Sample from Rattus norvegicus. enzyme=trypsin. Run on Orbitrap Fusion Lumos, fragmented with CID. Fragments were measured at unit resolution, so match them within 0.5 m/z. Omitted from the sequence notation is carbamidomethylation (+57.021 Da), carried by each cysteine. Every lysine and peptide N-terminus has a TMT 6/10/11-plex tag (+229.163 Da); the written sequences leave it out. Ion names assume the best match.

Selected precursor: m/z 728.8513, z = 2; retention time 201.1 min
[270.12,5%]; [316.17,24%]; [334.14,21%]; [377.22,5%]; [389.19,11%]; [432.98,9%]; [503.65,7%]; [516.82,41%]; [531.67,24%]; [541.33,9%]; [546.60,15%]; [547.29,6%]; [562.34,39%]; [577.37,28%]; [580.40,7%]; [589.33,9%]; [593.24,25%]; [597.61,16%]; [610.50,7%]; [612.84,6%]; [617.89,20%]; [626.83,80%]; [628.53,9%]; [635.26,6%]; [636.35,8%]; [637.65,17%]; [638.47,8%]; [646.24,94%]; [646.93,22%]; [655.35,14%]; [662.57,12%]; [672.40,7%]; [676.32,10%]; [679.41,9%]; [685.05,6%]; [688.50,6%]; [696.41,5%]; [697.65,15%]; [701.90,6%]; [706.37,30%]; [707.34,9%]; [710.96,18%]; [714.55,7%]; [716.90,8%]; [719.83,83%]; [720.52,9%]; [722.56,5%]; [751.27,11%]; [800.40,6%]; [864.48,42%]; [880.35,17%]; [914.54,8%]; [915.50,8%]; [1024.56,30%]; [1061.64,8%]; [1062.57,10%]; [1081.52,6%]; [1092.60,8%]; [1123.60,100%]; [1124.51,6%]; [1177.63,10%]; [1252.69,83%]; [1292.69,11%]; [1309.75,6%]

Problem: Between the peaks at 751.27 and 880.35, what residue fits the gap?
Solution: The gap equals 129.08 and corresponds to glutamate (E), which has a residue mass of 129.04.

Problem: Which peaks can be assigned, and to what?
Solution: y2 +EW = 334.14; y4 +CV = 593.24; y6 +GT = 751.27; y7 +E = 880.35; b3 +AYL = 577.37; b4 +E = 706.37; b6 +GT = 864.48; b7 +C = 1024.56; b8 +V = 1123.60; b9 +E = 1252.69; y2-H2O = 316.17; y5-H2O = 676.32; b4-H2O = 688.50; precursor-H2O++ = 719.83; b4 13C = 707.34; b8 13C = 1124.51

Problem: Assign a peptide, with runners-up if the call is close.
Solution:
* AYLEGTCVEW, very high

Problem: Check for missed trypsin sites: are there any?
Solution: No, none.